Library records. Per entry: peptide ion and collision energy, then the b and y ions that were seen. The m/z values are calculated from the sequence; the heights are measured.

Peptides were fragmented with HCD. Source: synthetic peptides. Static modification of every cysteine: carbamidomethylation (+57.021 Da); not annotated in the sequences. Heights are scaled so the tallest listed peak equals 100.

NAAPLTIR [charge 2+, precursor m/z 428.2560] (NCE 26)
175.119 2 y1
186.087 35 b2
257.124 20 b3
300.197 26 y5²⁺
335.716 5 y6²⁺
389.251 3 y3
502.335 4 y4
599.388 100 y5
670.425 34 y6
741.462 3 y7

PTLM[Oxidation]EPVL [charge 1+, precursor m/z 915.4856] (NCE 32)
199.108 19 b2
231.170 12 y2
312.192 34 b3
328.223 64 y3
457.266 12 y4
459.227 74 b4
588.270 100 b5
604.301 7 y5
685.323 13 b6
717.385 2 y6
784.391 18 b7

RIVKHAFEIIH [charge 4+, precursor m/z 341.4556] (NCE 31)
156.077 100 y1
212.143 3 b5³⁺
269.161 24 y2
270.192 12 b2
317.711 7 b5²⁺
353.230 19 b6²⁺
369.261 6 b3
382.245 7 y3
426.764 6 b7²⁺
491.285 7 b8²⁺
497.356 8 b4
511.287 5 y4
634.415 2 b5

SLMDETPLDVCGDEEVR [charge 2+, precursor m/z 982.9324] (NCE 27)
175.119 4 y1
201.123 11 b2
274.187 3 y2
332.164 3 b3
447.191 6 b4
532.273 5 y4
576.233 4 b5
644.796 15 y11²⁺
677.281 12 b6
695.319 6 y12²⁺
704.321 7 y6
864.352 21 y7
882.874 2 y15²⁺
887.418 2 b8
963.420 13 y8
1078.447 16 y9
1191.531 5 y10
1288.584 100 y11
1389.631 18 y12
1518.674 4 y13
1633.701 7 y14
1764.741 2 y15

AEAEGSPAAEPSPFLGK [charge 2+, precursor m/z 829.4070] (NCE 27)
147.113 2 y1
201.087 31 b2
204.134 13 y2
272.124 18 b3
317.218 5 y3
401.167 10 b4
458.188 3 b5
545.220 20 b6
557.301 26 y11²⁺
561.340 17 y5
600.817 3 y12²⁺
642.273 2 b7
648.372 2 y6
693.849 2 y14²⁺
713.310 6 b8
729.367 6 y15²⁺
745.424 52 y7
784.347 5 b9
874.467 14 y8
913.390 6 b10
945.504 13 y9
1016.541 6 y10
1097.475 1 b12
1113.594 100 y11
1200.626 9 y12
1257.647 19 y13
1386.690 4 y14
1454.680 1 b15
1457.727 2 y15

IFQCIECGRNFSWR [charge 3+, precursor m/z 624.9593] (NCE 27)
175.119 2 y1
261.160 25 b2
389.218 4 b3
448.230 1 y3
461.736 3 y7²⁺
541.751 10 y8²⁺
549.249 2 b4
606.272 18 y9²⁺
662.814 15 y10²⁺
709.342 1 y5
742.830 64 y11²⁺
806.859 100 y12²⁺
880.393 37 y13²⁺